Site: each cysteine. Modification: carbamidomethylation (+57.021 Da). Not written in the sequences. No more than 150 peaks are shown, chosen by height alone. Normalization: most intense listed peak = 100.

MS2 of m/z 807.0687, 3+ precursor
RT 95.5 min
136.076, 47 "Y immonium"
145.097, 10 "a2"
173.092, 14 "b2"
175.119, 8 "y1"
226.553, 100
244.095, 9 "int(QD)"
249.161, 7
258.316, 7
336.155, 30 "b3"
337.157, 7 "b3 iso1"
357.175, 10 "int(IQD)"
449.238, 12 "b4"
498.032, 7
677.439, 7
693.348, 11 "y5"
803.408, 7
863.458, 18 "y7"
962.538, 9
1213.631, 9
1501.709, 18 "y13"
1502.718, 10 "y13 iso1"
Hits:
#1 TAYIIQDISSDYSVGLAHYFR	0.45
#2 TAYILQDISSDYSVGLAHYFR	0.45
These differ only by I and L, which have the same mass.
Neutral mass: 2418.184 Da

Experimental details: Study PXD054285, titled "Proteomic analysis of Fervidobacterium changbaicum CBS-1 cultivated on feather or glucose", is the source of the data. The biological source of the sample is Fervidobacterium changbaicum. Sample conditions: strain: CBS-1; genome: CP026721. For digestion, trypsin was used. Spectrometer: Orbitrap Exploris 480.